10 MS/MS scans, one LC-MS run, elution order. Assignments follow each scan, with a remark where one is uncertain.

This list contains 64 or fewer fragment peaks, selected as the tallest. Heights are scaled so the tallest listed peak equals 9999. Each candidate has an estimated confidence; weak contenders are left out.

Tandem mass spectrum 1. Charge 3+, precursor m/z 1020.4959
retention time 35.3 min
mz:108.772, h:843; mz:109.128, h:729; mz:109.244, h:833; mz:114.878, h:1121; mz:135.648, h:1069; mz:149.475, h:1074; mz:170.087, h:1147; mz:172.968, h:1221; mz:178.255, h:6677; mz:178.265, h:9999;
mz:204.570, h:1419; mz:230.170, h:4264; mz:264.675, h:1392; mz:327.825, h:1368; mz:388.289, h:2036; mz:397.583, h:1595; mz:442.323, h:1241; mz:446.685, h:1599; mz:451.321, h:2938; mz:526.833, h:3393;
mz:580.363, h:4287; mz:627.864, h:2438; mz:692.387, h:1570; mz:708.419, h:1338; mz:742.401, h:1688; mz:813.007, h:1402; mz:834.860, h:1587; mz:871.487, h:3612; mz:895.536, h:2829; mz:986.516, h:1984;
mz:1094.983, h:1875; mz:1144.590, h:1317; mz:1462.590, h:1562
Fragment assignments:
* 451.321 = y1
* 526.833 = b4²⁺
* 580.363 = y2
* 627.864 = b6²⁺
* 692.387 = b7²⁺
* 708.419 = y3
* 871.487 = y4
* 986.516 = y5
Assignment: (tmtpro)-K(tmtpro)SLDSDESEDEDDDYQQ(deam)K(tmtpro)
Conf.: fairly high
Other contenders: n/a
Modified residues: a TMTpro tag on the N-terminus, a TMTpro tag on K1, deamidation on Q17 and a TMTpro tag on K18 | Matched intensity: 29% | Source protein: 28 kDa heat- and acid-stable phosphoprotein (Pdap1, Q3UHX2) | Residues: 56-73

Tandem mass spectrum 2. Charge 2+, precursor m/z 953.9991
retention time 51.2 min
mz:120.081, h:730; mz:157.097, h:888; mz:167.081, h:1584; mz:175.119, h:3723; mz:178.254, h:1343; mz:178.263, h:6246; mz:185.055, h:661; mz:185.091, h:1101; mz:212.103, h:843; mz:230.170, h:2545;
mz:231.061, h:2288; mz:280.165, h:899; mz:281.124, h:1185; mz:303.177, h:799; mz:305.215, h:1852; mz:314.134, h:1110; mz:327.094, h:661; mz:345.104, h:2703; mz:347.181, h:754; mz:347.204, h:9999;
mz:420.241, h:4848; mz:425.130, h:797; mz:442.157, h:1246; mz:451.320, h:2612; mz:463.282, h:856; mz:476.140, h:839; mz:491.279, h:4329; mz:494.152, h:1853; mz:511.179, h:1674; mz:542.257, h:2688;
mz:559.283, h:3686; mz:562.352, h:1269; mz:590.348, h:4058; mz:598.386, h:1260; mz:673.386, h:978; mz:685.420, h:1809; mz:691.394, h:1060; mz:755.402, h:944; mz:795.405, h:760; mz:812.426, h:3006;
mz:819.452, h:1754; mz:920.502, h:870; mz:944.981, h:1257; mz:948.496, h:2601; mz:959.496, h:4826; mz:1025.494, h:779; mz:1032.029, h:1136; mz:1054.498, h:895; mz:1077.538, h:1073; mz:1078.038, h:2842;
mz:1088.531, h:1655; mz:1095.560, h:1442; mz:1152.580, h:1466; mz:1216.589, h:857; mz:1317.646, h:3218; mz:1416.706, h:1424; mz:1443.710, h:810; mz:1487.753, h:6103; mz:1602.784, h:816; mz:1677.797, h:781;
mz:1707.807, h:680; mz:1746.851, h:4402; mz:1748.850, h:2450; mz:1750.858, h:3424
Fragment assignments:
* 120.081 = F immonium
* 175.119 = y1
* 305.215 = whole tag
* 314.134 = int(PDT)
* 347.204 = y3
* 420.241 = b1
* 463.282 = a2
* 491.279 = b2
* 542.257 = y5-NH3
* 559.283 = y5
* 562.352 = a3
* 590.348 = b3
* 673.386 = b4-H2O
* 691.394 = b4
* 755.402 = y7
* 795.405 = y8-NH3
* 812.426 = y8
* 819.452 = b5
* 920.502 = a6
* 944.981 = prec-H2O²⁺
* 948.496 = b6
* 959.496 = y9
* 1088.531 = y10
* 1095.560 = b7
* 1152.580 = b8
* 1216.589 = y11
* 1317.646 = y12
* 1416.706 = y13
* 1487.753 = y14
Assignment: (tmtpro)-N(deam)AVTQEFGPVPDTAR
Conf.: high
Other contenders: n/a
Modified residues: a TMTpro tag on the N-terminus and deamidation on N1 | Matched intensity: 56% | Source protein: Aconitate hydratase, mitochondrial (Aco2, Q99KI0) | Residues: 634-648

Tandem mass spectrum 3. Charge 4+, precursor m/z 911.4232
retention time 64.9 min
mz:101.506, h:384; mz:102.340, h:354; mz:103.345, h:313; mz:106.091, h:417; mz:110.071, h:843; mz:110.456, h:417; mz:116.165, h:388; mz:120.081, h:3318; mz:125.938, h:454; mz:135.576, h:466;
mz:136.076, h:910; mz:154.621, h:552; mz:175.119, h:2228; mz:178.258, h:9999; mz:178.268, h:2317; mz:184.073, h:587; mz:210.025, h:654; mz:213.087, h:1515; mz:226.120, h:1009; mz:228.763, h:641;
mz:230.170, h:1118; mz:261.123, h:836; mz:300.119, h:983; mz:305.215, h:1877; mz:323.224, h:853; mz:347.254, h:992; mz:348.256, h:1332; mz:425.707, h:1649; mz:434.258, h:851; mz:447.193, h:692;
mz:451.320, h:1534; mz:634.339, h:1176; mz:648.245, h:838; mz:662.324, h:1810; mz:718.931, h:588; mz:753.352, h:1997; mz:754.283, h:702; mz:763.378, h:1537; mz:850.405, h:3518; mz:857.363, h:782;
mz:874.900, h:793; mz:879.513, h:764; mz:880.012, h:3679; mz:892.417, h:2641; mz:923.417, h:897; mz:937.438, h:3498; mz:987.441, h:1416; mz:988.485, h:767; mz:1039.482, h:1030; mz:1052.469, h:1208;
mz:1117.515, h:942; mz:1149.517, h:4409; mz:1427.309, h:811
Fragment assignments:
* 110.071 = H immonium
* 120.081 = F immonium
* 136.076 = Y immonium
* 175.119 = y1
* 213.087 = int(PD)
* 226.120 = y3²⁺
* 261.123 = y4-NH3²⁺
* 300.119 = int(PDS)
* 305.215 = whole tag
* 425.707 = y8²⁺
* 434.258 = b1
* 634.339 = b3
* 753.352 = y7
* 763.378 = b4
* 850.405 = y8
* 874.900 = b11²⁺
* 892.417 = b5
* 923.417 = b12²⁺
* 937.438 = y9
* 987.441 = b13²⁺
* 1039.482 = b6
* 1052.469 = y10
* 1117.515 = b15²⁺
* 1149.517 = y11
Assignment: (tmtpro)-EAEEEFW(ox)QNQHPQPYIFPDSPGGTSFER
Conf.: low
Other contenders: (tmtpro)-EAEEEFWQNQH(ox)PQPYIFPDSPGGTSFER (very low)
Positional isomers that this scan does not fully resolve.

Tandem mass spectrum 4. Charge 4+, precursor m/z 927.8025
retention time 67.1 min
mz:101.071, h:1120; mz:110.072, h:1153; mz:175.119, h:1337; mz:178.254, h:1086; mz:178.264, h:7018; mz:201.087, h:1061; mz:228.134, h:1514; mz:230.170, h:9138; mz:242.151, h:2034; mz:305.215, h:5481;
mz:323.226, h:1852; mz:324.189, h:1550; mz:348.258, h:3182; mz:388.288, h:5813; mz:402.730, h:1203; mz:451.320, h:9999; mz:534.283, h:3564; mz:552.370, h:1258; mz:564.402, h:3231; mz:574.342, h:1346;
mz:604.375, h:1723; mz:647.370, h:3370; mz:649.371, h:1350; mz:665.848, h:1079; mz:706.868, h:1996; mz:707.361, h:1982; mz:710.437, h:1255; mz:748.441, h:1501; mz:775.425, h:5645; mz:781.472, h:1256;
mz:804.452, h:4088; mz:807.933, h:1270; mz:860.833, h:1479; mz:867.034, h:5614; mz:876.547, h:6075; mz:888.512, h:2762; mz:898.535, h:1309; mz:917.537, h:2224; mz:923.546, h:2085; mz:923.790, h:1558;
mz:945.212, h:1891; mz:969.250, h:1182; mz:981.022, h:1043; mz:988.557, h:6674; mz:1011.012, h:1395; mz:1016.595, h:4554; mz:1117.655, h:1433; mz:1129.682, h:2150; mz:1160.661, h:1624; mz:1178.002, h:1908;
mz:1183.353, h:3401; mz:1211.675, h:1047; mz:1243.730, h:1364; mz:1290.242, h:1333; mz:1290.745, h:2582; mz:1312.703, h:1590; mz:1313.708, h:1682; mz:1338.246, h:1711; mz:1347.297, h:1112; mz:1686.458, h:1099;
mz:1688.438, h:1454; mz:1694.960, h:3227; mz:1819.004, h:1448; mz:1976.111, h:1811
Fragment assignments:
* 101.071 = Q immonium
* 201.087 = b2
* 305.215 = whole tag
* 402.730 = b5²⁺
* 451.320 = y1
* 564.402 = y2
* 574.342 = y7²⁺
* 604.375 = int(NGK(tmtpro))
* 804.452 = b5
* 867.034 = b11²⁺
* 876.547 = y5
* 917.537 = b6
* 923.546 = prec-NH3⁴⁺
* 923.790 = prec-NH3⁴⁺ iso1
* 988.557 = y14²⁺
* 1016.595 = b7
* 1129.682 = b8
* 1243.730 = b9
* 1290.242 = y17²⁺
* 1290.745 = y17²⁺ iso1
* 1976.111 = y14
Assignment: AENGK(tmtpro)LVINGK(tmtpro)PITIFQERDPTNIK(tmtpro)
Conf.: fairly high
Other contenders: n/a
Modified residues: a TMTpro tag on K5, a TMTpro tag on K11 and a TMTpro tag on K25 | Matched intensity: 41%

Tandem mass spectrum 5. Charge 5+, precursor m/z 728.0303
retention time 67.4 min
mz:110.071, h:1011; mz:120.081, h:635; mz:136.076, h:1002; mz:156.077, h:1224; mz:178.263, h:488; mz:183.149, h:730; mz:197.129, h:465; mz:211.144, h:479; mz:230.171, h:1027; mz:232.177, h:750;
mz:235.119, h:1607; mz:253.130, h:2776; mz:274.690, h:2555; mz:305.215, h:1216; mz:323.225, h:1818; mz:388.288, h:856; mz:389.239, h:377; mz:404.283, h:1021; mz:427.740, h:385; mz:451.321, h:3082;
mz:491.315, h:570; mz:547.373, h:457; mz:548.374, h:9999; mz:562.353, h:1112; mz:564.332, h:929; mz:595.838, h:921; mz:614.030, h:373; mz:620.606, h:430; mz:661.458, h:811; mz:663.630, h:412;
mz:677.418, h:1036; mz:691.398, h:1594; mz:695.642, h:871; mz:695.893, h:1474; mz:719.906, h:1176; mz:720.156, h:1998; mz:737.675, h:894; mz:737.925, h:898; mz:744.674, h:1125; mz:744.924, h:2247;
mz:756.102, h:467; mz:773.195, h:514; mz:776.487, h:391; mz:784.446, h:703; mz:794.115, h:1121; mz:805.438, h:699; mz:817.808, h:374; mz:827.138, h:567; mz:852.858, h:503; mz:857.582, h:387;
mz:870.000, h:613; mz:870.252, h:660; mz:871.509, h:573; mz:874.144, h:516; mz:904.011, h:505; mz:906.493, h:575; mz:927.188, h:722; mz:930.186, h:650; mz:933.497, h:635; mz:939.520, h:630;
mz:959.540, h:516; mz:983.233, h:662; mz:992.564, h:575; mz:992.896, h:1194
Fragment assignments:
* 120.081 = F immonium
* 274.690 = y2²⁺
* 305.215 = whole tag
* 404.283 = b1
* 451.321 = y1
* 491.315 = b2
* 548.374 = y2
* 562.353 = b3
* 661.458 = y3
* 691.398 = b4
* 784.446 = int(LK(tmtpro)SE(na))
* 805.438 = b5
* 852.858 = y15³⁺
* 857.582 = y5
* 927.188 = b17³⁺
* 933.497 = b6
* 959.540 = b18³⁺
* 992.564 = b19³⁺
* 992.896 = b19³⁺ iso1
Assignment: (tmtpro)-VSAENQFGISK(tmtpro)PLK(tmtpro)SEEPVIPK(tmtpro) and a sodium ion in place of a proton (+21.982 Da), position not fixed by the fragments
Conf.: fairly high
Other contenders: n/a
Source protein: Titin (Ttn, A2ASS6) | Residues: 32091-32112

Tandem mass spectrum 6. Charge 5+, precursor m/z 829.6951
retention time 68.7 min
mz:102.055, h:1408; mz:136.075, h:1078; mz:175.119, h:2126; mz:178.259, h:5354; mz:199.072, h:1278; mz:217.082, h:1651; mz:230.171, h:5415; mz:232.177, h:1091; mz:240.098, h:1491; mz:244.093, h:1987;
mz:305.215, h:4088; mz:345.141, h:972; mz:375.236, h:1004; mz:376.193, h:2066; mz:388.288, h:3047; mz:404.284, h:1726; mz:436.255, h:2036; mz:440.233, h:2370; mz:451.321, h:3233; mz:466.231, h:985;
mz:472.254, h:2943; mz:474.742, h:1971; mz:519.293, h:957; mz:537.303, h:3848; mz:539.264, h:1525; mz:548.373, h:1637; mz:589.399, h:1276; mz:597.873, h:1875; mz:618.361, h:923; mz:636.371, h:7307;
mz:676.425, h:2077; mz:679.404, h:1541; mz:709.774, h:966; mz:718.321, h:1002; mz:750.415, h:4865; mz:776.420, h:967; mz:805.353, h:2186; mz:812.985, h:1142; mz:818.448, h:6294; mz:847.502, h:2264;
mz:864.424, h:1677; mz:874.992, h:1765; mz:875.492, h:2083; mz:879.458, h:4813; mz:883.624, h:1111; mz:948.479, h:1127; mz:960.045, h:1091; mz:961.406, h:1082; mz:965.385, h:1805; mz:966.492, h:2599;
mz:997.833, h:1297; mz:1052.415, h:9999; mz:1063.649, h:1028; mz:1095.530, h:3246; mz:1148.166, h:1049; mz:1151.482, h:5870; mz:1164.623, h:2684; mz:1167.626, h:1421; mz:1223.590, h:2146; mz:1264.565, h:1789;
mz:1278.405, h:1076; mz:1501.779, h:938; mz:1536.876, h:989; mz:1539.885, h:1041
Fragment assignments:
* 102.055 = E immonium
* 136.075 = Y immonium
* 305.215 = whole tag
* 404.284 = b1
* 451.321 = y1
* 597.873 = b5²⁺
* 676.425 = y6²⁺
* 679.404 = b6²⁺
* 818.448 = b8²⁺
* 847.502 = y10²⁺
* 874.992 = b9²⁺
* 875.492 = b9²⁺ iso1
* 883.624 = y2
* 960.045 = b11²⁺
* 1063.649 = y11²⁺
Assignment: (tmtpro)-VK(tmtpro)ETQYYDILGVK(tmtpro)PSASPEEIK(tmtpro)K(tmtpro) with an M+1 precursor
Conf.: high
Other contenders: n/a
Modified residues: a TMTpro tag on the N-terminus, a TMTpro tag on K2, a TMTpro tag on K13, a TMTpro tag on K22 and a TMTpro tag on K23 | Matched intensity: 22% | Source protein: DnaJ homolog subfamily A member 4 (Dnaja4, Q9JMC3) | Residues: 2-24

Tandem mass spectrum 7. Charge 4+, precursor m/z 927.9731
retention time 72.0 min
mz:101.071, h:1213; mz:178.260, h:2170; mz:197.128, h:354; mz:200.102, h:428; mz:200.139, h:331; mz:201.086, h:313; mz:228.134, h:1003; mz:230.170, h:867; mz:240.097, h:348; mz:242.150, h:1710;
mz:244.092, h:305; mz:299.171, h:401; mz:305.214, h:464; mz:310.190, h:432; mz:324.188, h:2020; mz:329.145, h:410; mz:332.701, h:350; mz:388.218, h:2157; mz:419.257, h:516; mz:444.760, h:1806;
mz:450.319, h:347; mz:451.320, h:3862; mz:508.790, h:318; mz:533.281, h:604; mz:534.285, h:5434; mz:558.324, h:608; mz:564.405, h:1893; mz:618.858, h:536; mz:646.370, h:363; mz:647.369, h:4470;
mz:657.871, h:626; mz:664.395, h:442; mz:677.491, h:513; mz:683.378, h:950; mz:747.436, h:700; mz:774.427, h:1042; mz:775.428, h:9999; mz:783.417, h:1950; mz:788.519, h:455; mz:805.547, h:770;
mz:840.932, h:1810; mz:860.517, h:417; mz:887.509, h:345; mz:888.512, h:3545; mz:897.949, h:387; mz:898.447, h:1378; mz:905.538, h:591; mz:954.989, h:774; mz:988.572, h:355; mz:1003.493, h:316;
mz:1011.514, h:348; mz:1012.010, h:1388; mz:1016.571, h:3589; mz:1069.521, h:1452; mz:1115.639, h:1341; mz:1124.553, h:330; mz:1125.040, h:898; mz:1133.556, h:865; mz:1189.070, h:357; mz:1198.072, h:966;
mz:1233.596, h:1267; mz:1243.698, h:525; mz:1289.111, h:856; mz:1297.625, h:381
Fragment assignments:
* 101.071 = Q immonium
* 200.102 = int(QA)
* 200.139 = int(QV-CO)
* 201.086 = int(AE)
* 228.134 = int(QV)
* 242.150 = int(LQ)
* 244.092 = int(QD)
* 299.171 = int(VQA)
* 305.214 = whole tag
* 329.145 = int(QAE)
* 419.257 = b1
* 451.320 = y1
* 534.285 = b2
* 564.405 = y2
* 618.858 = y7²⁺
* 647.369 = b3
* 677.491 = y3
* 683.378 = y8²⁺
* 747.436 = a4
* 775.428 = b4
* 783.417 = y10²⁺
* 788.519 = y4-NH3
* 805.547 = y4
* 840.932 = y11²⁺
* 860.517 = a5
* 888.512 = b5
* 898.447 = y12²⁺
* 954.989 = y13²⁺
* 988.572 = a6
* 1003.493 = y14-NH3²⁺
* 1012.010 = y14²⁺
* 1016.571 = b6
* 1069.521 = y15²⁺
* 1115.639 = b7
* 1124.553 = y16-H2O²⁺
* 1125.040 = y16-NH3²⁺
* 1133.556 = y16²⁺
* 1189.070 = y17-H2O²⁺
* 1198.072 = y17²⁺
* 1233.596 = y18²⁺
* 1243.698 = b8
* 1289.111 = y19-NH3²⁺
* 1297.625 = y19²⁺
Assignment: (tmtpro)-NDLQLQVQAEQDNLN(deam)DAEERC(cam)DQLIK(tmtpro)
Conf.: fairly high
Other contenders: n/a
Modified residues: a TMTpro tag on the N-terminus, deamidation on N15, carbamidomethylation on C21 and a TMTpro tag on K26 | Matched intensity: 79% | Source protein: Myosin-6 (Myh6, Q02566) | Residues: 887-912

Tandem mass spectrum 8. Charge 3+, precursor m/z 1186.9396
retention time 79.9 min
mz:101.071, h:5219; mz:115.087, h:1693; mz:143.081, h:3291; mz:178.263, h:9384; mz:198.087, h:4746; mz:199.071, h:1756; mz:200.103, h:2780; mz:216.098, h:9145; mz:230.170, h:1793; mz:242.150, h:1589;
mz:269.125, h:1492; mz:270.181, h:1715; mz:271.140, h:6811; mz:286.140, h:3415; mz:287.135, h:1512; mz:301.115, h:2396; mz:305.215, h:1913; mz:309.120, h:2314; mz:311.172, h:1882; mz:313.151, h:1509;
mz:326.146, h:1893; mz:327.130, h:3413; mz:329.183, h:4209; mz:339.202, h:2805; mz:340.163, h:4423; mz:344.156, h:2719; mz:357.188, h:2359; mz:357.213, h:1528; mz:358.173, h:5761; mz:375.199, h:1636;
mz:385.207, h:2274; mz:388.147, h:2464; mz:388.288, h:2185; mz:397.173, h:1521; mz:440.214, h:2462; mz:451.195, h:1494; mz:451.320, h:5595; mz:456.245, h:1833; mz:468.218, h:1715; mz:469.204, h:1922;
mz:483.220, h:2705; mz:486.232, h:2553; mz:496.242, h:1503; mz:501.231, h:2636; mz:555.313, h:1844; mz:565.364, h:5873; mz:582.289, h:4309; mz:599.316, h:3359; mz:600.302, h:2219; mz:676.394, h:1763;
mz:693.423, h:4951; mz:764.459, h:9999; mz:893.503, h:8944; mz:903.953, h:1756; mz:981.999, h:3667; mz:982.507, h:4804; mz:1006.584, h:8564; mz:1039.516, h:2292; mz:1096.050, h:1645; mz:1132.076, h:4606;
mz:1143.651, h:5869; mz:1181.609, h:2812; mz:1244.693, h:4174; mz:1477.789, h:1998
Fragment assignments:
* 101.071 = Q immonium
* 115.087 = a2
* 143.081 = b2
* 198.087 = int(QS-H2O)
* 200.103 = int(AQ)
* 216.098 = int(QS)
* 242.150 = int(QL)
* 269.125 = int(AQS-H2O)
* 270.181 = int(VVA)
* 271.140 = b3
* 286.140 = int(GDL)
* 287.135 = int(AQS)
* 301.115 = int(QGD)
* 305.215 = whole tag
* 311.172 = int(SQL-H2O)
* 326.146 = int(QSQ-H2O)
* 329.183 = int(SQL)
* 340.163 = b4-H2O
* 344.156 = int(QSQ)
* 358.173 = b4
* 385.207 = int(GDLV)
* 388.147 = int(SQGD)
* 451.320 = y1
* 468.218 = b5-H2O
* 469.204 = b5-NH3
* 486.232 = b5
* 565.364 = y2
* 582.289 = b6-NH3
* 599.316 = b6
* 676.394 = y3-NH3
* 693.423 = y3
* 764.459 = y4
* 893.503 = y5
* 903.953 = y13²⁺
* 981.999 = y15²⁺
* 982.507 = y15²⁺ iso1
* 1006.584 = y6
* 1039.516 = y16²⁺
* 1096.050 = y17²⁺
* 1143.651 = y7
* 1244.693 = y8
Assignment: AAQSQLSQGDLVVAIDGVNTDTMTHLEAQNK(tmtpro)
Conf.: high
Other contenders: n/a
Modified residues: a TMTpro tag on K31 | Matched intensity: 73% | Source protein: LIM domain-binding protein 3 (Ldb3, Q9JKS4) | Residues: 38-68

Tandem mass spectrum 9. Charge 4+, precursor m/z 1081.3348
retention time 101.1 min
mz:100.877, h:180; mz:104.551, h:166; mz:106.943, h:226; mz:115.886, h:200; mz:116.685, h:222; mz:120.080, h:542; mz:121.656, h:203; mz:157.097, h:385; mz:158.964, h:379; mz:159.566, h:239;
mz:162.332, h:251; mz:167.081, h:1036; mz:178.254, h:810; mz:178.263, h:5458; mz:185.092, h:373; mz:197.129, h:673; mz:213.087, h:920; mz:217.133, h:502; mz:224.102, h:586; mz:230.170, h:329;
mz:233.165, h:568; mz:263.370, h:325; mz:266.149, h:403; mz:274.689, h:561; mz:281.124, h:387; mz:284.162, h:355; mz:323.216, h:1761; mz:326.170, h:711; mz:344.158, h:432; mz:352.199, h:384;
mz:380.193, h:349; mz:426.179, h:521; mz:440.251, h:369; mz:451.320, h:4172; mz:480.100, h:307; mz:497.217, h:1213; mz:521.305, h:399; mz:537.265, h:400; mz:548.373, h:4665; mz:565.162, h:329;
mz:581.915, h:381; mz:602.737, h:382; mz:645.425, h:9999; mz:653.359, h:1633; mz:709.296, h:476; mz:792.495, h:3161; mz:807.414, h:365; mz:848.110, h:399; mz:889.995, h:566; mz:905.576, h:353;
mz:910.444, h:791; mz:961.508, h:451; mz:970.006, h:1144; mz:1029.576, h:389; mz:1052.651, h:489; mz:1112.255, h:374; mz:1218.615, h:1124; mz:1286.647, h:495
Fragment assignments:
* 120.080 = F immonium
* 157.097 = int(PS-CO)
* 167.081 = int(PS-H2O)
* 185.092 = int(PS)
* 197.129 = b2
* 213.087 = int(PD)
* 266.149 = int(PSV-H2O)
* 274.689 = y2²⁺
* 284.162 = int(PSV)
* 323.216 = y3²⁺
* 326.170 = int(PDL)
* 344.158 = int(TQN)
* 426.179 = int(PPC(cam)A)
* 440.251 = int(PITQ)
* 451.320 = y1
* 497.217 = int(PPC(cam)AA)
* 521.305 = b5-H2O
* 548.373 = y2
* 645.425 = y3
* 653.359 = b6
* 792.495 = y4
* 889.995 = b13²⁺
* 905.576 = y5
* 910.444 = b8
* 970.006 = b14²⁺
* 1029.576 = int(PPLK(tmtpro)EC(cam))
* 1052.651 = y6
Assignment: VPITQNPC(cam)PPLK(tmtpro)EC(cam)PPC(cam)AAPDLLGGPSVFIFPPK(tmtpro)
Conf.: fairly high
Other contenders: n/a
Modified residues: carbamidomethylation on C8, a TMTpro tag on K12, carbamidomethylation on C14, carbamidomethylation on C17 and a TMTpro tag on K34 | Matched intensity: 69%

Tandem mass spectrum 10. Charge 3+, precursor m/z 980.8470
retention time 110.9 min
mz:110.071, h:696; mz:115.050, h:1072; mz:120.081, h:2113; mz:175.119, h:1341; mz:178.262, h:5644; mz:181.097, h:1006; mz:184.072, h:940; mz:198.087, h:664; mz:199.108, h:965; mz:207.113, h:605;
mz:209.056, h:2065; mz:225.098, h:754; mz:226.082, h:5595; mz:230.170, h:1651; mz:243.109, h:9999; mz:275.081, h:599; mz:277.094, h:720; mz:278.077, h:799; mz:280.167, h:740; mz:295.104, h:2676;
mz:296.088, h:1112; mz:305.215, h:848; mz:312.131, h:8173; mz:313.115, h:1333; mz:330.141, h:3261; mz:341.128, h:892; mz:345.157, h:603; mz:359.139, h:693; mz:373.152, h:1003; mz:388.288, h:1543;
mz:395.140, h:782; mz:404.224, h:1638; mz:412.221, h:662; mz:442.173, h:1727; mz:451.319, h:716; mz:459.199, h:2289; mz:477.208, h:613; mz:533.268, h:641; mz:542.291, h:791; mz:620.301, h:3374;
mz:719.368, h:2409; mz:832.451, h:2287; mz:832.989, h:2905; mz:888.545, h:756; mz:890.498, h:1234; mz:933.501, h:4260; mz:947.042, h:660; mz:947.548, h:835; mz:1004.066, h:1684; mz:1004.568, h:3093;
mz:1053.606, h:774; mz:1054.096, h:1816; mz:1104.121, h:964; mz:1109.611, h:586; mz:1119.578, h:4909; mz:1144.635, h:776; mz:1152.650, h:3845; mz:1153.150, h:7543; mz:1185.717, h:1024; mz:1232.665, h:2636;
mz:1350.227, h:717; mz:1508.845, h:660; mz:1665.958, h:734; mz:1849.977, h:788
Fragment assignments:
* 120.081 = F immonium
* 175.119 = y1
* 181.097 = int(PT-H2O)
* 199.108 = int(PT)
* 225.098 = b2-H2O
* 226.082 = b2-NH3
* 243.109 = b2
* 305.215 = whole tag
* 312.131 = b3-H2O
* 313.115 = b3-NH3
* 330.141 = b3
* 341.128 = int(C(cam)PT-H2O)
* 359.139 = int(C(cam)PT)
* 395.140 = int(SFC(cam))
* 404.224 = y3
* 412.221 = int(PTVN)
* 459.199 = b4-H2O
* 477.208 = b4
* 533.268 = y4
* 620.301 = y5
* 719.368 = y6
* 832.451 = y7
* 832.989 = y11²⁺
* 890.498 = y12²⁺
* 933.501 = y8
* 947.042 = y13²⁺
* 947.548 = y13²⁺ iso1
* 1004.066 = y14²⁺
* 1004.568 = y14²⁺ iso1
* 1053.606 = y15²⁺
* 1104.121 = y16²⁺
* 1119.578 = y9
* 1152.650 = y17²⁺
* 1153.150 = y17²⁺ iso1
* 1232.665 = y10
Assignment: NQSFC(cam)PTVNLDK(tmtpro)LWTLVSEQTR
Conf.: high
Other contenders: n/a
Modified residues: carbamidomethylation on C5 and a TMTpro tag on K12 | Matched intensity: 72% | Source protein: Large ribosomal subunit protein uL15 (Rpl27a, P14115) | Residues: 66-87

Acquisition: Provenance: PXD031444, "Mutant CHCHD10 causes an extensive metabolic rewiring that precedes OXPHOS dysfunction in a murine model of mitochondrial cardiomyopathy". Taxonomy: Mus musculus. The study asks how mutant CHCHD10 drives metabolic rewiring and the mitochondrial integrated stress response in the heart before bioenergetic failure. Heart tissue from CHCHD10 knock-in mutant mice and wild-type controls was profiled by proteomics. The digestion used trypsin. MS/MS on Orbitrap Fusion Lumos, fragmentation by HCD.